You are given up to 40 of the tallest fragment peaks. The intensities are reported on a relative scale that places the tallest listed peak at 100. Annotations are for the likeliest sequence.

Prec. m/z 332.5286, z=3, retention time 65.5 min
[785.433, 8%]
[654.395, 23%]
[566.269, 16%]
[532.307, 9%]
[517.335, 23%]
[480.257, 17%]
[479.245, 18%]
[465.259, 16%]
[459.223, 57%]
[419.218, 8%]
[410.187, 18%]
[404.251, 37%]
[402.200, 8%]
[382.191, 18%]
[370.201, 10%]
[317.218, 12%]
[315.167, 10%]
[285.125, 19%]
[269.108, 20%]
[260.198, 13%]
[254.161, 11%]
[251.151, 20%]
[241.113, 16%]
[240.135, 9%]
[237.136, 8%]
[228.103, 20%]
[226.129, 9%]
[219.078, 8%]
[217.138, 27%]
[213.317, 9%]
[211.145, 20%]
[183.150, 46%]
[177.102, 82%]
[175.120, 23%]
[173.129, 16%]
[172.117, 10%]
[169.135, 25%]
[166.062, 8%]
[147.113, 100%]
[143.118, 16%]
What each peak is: y1+ 147.113 | a2+ 183.150 | b2+ 211.145 | y2+ 260.198 | y3+ 317.218 | int(IMH) 382.191 | y4+ 404.251 | b4+ 479.245 | y5+ 517.335 | y6+ 654.395 | y7+ 785.433
Suggested sequence: PIMHLSGIK (prob. 0.99)
Modifications: none | Elemental formula: C45H78N12O11S | Share of listed intensity explained: 38% | Cleavages seen: 7 of 8 | Residues the ladder does not order: P1-I2

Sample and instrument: The biological material was derived from Rattus norvegicus. Conditions of this sample: strain: Sprague-Dawley; material: liver; treatment: disulfiram; dose: 100 mg/kg body weight; medium: standard diet; time: 12 weeks. The sample was digested using trypsin. Instrument and fragmentation method: Q Exactive, HCD.